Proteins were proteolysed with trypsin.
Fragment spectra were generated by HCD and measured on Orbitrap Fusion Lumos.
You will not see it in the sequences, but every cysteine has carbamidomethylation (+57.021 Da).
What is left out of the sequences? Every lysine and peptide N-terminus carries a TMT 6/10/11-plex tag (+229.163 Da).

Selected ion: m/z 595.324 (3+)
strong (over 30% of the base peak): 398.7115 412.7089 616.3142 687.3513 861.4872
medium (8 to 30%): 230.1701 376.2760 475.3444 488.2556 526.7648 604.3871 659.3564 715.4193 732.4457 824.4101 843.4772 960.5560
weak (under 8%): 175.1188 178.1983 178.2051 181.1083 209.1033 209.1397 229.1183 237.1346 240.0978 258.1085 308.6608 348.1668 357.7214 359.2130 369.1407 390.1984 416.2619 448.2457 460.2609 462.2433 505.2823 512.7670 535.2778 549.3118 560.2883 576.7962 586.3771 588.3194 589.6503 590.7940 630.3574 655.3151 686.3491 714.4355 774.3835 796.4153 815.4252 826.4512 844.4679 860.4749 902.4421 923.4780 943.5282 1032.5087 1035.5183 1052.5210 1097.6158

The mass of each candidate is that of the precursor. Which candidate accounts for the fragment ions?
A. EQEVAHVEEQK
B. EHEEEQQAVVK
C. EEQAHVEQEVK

(C)

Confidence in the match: near certain, 99%
Annotated peaks: 376.28 is y1, 475.34 is y2, 604.39 is y3, 732.45 is y4, 861.49 is y5, 960.56 is y6, 1097.62 is y7, 549.31 is y7²⁺, 359.21 is b1, 488.26 is b2, 616.31 is b3, 687.35 is b4, 824.41 is b5, 412.71 is b5²⁺, 923.48 is b6, 462.24 is b6²⁺, 1052.52 is b7, 526.76 is b7²⁺, 590.79 is b8²⁺, 655.32 is b9²⁺, 586.38 is y3-H2O, 714.44 is y4-H2O, 715.42 is y4-NH3, 357.72 is y4-H2O²⁺, 843.48 is y5-H2O, 844.47 is y5-NH3, 943.53 is y6-NH3, 460.26 is a2, 588.32 is a3, 659.36 is a4, 796.42 is a5, 589.65 is prec-NH3³⁺, 181.11 is internal-AH-CO, 209.10 is internal-AH, 209.14 is internal-HV-CO, 229.12 is internal-VE, 237.13 is internal-HV, 240.10 is internal-EQ-H2O, 258.11 is internal-EQ, 230.17 is intact tag